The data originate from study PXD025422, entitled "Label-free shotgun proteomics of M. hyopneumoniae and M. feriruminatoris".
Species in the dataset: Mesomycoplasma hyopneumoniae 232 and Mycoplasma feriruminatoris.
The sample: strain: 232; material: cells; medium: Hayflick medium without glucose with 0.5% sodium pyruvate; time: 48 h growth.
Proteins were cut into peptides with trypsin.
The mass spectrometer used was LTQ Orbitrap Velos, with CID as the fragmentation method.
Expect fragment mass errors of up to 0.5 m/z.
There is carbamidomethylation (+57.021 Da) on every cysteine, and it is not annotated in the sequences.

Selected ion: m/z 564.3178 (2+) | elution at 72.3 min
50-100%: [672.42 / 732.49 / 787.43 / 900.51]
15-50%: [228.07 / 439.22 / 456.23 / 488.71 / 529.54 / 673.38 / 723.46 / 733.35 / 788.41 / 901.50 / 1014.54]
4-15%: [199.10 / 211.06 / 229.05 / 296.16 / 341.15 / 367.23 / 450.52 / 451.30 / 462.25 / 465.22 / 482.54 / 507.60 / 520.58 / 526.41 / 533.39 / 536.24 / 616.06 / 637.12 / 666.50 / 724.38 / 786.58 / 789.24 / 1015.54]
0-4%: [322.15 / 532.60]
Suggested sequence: INIDPISLDK [99%]
PTMs: none
Calculated monoisotopic mass: 1126.6234 Da
Mass error: -2.1 ppm
Share of listed intensity explained: 65%
Source protein: RNA polymerase sigma factor (rpoD, Q601Y8)
Interpreted peaks: 462.25: y4+, 672.42: y6+, 787.43: y7+, 900.51: y8+, 1014.54: y9+, 228.07: b2+, 341.15: b3+, 456.23: b4+, 666.50: b6+, 211.06: b2-NH3+, 439.22: b4-NH3+, 536.24: b5-NH3+, 673.38: y6+ isotope, 788.41: y7+ isotope, 901.50: y8+ isotope, 1015.54: y9+ isotope